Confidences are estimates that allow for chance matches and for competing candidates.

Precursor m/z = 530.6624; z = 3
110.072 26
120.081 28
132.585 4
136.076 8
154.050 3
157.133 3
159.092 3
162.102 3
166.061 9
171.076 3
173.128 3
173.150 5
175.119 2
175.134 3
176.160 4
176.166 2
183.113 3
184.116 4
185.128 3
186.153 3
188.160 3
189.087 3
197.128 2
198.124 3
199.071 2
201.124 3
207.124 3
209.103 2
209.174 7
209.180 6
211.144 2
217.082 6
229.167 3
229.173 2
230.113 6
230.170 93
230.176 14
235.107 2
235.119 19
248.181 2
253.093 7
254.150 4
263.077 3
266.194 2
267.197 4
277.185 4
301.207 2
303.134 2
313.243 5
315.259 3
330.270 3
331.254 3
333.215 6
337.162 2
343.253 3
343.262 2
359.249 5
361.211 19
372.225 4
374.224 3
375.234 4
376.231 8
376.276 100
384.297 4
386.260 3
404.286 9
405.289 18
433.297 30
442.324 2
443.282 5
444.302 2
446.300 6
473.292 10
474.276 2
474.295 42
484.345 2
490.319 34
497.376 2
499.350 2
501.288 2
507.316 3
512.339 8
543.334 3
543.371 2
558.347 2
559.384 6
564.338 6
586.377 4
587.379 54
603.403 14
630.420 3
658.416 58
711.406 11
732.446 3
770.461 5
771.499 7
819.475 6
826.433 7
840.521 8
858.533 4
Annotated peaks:
mz,ion
376.276,y1
490.319,y2
603.403,y3
732.446,y4
819.475,y5
361.211,b1
474.295,b2
587.379,b3
658.416,b4
771.499,b5
858.533,b6
359.249,y1-NH3
473.292,y2-NH3
586.377,y3-NH3
840.521,b6-H2O
333.215,a1
446.300,a2
559.384,a3
630.420,a4
157.133,LA-CO internal
173.128,IS-CO internal
183.113,IS-H2O internal
185.128,LA internal
189.087,SE-CO internal
199.071,SE-H2O internal
201.124,IS internal
217.082,SE internal
230.170,cleaved tag
Candidates:
1. [TMT6plex]-MLLAISELNK[TMT6plex] - confident
Molecular formula: C66[13C]8H130N14[15N]2O19S
Precursor error: +1.6 ppm
Intensity explained: 57%
Bonds covered: 9 of 9
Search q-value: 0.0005
From protein: Protein bicaudal C homolog 1 (BICC1, Q9H694)
Protein's organism: Homo sapiens
Measured neutral mass: 1588.965 Da

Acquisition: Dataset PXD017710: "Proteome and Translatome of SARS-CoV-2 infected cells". organism=Homo sapiens. The sample: run type: fraction series; material: cells; fraction: 7. Digestion was done with trypsin. Spectra were recorded on Q Exactive HF using HCD fragmentation.